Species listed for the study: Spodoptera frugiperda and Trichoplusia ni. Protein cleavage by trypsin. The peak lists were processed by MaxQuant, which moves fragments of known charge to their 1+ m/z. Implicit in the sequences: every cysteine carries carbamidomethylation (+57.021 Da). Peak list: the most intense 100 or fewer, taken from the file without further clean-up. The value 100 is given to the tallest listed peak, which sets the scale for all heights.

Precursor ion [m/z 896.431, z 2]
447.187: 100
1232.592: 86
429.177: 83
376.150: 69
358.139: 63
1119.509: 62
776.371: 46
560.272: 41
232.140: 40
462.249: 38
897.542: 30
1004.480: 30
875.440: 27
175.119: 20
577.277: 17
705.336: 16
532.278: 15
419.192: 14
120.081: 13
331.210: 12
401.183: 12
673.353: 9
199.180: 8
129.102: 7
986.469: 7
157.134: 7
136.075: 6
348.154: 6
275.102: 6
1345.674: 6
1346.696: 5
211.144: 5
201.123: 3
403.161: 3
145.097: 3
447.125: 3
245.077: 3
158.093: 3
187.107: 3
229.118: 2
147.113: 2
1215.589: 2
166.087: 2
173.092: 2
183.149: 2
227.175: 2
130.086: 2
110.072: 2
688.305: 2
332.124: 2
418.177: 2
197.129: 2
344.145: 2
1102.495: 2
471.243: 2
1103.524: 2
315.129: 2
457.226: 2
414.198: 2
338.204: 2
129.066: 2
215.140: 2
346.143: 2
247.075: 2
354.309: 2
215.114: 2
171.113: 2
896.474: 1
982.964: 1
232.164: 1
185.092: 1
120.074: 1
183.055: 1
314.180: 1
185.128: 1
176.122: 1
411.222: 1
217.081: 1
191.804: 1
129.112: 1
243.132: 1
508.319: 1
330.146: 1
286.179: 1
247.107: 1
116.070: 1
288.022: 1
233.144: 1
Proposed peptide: (-17.03)-QYTAILDEVAQDMVGR
Probability correct: 0.99
Not ruled out: nothing close
Formula: C77H122N20O27S | Calculated monoisotopic mass: 1790.8509 Da | Bond coverage: 14 of 15 | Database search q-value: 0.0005
Marked peaks:
447.187 b4
1232.592 y11
429.177 b4-H2O
376.150 b3
358.139 b3-H2O
1119.509 y10
776.371 y7
560.272 b5
232.140 y2
462.249 y4
1004.480 y9
875.440 y8
175.119 y1
577.277 y5
705.336 y6
532.278 a5
419.192 a4
331.210 y3
673.353 b6
199.180 internal IL-CO
986.469 y9-H2O
157.134 internal AI-CO
136.075 immonium Y
348.154 a3
275.102 b2
1345.674 y12
201.123 internal LD-CO
145.097 internal TA-CO
245.077 internal DE
158.093 y1-NH3
229.118 internal LD
1215.589 b11
173.092 internal TA
227.175 internal IL
688.305 y6-NH3
344.145 internal DEV
471.243 internal ILDE
315.129 internal AQD
457.226 internal LDEV
414.198 internal VAQD
346.143 internal DMV
247.075 internal DM
215.114 y2-NH3
171.113 internal VA
314.180 y3-NH3
185.128 internal AI
176.122 y1 iso1
217.081 internal DE-CO
129.112 immonium R
247.107 a2
233.144 y2 iso1